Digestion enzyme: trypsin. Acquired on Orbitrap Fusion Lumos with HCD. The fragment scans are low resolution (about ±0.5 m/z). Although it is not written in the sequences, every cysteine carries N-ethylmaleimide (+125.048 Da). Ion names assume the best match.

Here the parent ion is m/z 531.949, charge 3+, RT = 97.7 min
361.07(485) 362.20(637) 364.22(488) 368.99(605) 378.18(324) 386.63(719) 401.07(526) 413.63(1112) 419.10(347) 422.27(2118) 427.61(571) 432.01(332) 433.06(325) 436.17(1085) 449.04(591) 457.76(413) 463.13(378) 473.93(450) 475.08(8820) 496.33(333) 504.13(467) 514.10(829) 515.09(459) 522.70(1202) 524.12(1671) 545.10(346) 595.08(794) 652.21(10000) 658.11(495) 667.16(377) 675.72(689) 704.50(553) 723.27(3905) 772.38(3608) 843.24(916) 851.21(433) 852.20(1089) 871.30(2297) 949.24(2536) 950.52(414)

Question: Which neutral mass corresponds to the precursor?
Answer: 1592.825 Da; that is (m/z − 1.00728) times 3.

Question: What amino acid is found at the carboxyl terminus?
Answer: Arginine (R)

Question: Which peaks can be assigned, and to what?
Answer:
| m/z | ion |
|---|---|
| 361.07 | y2 |
| 524.12 | y3 |
| 595.08 | y4 |
| 652.21 | y5 |
| 723.27 | y6 |
| 362.20 | y6 2+ |
| 432.01 | b3 |
| 545.10 | b4 |
| 658.11 | b5 |
| 772.38 | b6 |
| 386.63 | b6 2+ |
| 871.30 | b7 |
| 436.17 | b7 2+ |

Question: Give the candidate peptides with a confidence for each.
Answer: FFHLLNVAGAYWR
Conf.: 99%

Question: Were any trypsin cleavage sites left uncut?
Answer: There are none.

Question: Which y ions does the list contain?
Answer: y2, y3, y4, y5 and y6.

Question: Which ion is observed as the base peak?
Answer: The peak at m/z 652.21 belongs to y5, i.e. the last 5 residues (GAYWR), charge 1+.

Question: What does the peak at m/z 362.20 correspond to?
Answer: m/z 362.20: y6 2+, the last 6 residues (AGAYWR), charge 2+.